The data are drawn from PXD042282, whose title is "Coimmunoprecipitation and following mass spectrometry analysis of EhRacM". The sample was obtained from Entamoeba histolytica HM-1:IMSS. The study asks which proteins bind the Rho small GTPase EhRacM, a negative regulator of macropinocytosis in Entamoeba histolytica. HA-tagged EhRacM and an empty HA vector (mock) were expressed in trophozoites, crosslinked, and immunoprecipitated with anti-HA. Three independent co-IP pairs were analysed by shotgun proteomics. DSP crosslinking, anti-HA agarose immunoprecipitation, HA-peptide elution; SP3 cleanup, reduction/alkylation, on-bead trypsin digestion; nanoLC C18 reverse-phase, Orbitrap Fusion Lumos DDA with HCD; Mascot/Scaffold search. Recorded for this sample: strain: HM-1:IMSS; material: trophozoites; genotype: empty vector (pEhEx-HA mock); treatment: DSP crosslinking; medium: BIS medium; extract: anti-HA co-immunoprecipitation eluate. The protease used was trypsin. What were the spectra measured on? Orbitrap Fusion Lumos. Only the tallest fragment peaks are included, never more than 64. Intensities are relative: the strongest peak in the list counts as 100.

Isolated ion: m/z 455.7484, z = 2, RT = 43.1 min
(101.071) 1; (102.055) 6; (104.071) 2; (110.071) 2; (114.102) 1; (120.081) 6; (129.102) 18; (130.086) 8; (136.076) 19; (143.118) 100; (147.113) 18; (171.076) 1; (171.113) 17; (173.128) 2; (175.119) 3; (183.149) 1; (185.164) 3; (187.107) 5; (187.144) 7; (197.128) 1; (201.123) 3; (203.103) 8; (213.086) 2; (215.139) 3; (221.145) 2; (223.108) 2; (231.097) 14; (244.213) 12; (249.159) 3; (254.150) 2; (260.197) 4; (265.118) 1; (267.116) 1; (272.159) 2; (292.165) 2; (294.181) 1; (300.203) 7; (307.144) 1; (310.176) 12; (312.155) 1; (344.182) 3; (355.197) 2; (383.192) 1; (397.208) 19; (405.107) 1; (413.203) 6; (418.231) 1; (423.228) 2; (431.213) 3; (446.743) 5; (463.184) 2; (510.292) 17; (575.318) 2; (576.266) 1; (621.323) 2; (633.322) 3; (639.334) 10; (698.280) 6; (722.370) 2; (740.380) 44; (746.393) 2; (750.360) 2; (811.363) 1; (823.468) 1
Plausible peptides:
1. GITEISYK - 99%
Modifications: none | Chemical formula: C41H67N9O14 | Error: +1.6 ppm | Share of listed intensity explained: 79% | Backbone bonds with an ion: 6 of 7 | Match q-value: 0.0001 | From protein: Wntless-like transmembrane domain-containing protein (EHI_179320, C4M9X2) | Protein's organism: Entamoeba histolytica | Observed mass: 909.482 Da | Order not fixed by the main ion series: G1-I2
Peak identities: 147.11 [y1] | 310.18 [y2] | 397.21 [y3] | 510.29 [y4] | 639.33 [y5] | 740.38 [y6] | 171.11 [b2] | 272.16 [b3] | 129.10 [y1-H2O] | 130.09 [y1-NH3] | 292.17 [y2-H2O] | 621.32 [y5-H2O] | 722.37 [y6-H2O] | 418.23 [y7-H2O++] | 254.15 [b3-H2O] | 383.19 [b4-H2O] | 143.12 [a2] | 446.74 [precursor-H2O++] | 173.13 [internal IS-CO] | 187.14 [internal IT-CO] | 197.13 [internal IT-H2O] | 201.12 [internal IS] | 203.10 [internal TE-CO] | 213.09 [internal TE-H2O] | 215.14 [internal IT] | 231.10 [internal TE] | 344.18 [internal ITE] | 431.21 [internal TEIS] | 102.06 [imm. E] | 136.08 [imm. Y]